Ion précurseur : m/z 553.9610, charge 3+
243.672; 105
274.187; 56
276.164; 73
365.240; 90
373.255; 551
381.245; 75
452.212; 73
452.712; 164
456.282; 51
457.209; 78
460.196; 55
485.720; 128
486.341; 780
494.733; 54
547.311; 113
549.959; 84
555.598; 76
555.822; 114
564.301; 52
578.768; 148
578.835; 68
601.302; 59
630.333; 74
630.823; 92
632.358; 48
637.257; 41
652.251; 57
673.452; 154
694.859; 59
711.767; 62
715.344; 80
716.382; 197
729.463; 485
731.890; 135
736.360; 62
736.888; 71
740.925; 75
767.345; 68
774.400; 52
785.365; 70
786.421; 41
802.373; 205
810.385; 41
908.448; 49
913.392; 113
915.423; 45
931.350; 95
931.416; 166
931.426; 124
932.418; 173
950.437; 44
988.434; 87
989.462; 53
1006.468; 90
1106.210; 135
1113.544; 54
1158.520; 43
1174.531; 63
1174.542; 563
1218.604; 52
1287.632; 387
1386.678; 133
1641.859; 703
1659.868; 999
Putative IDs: {"LYHVSDSEGK(cm)LVVR": 0.75}
Measured neutral mass: 1658.861 Da
Labelled peaks: y2 274.187; y3 373.255; y4 486.341; y4²⁺ 243.672; y6 729.463; y6²⁺ 365.240; b6 715.344; b7 802.373; b8 931.416; b9 988.434; b10 1174.542; b11 1287.632; b12 1386.678; b8-H2O 913.392; b8-H2O²⁺ 457.209; b9-H2O²⁺ 485.720; b10-H2O²⁺ 578.768; precursor 1659.868; internal-GK(cm)LV 456.282; b8 M+1 932.418

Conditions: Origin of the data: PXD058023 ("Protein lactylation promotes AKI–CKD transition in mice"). The sample material stems from Mus musculus. The sample: material: kidney. The peptides result from digestion with trypsin. Instrument of acquisition: timsTOF Pro. The software merged each recognised isotope cluster into one peak at charge 1.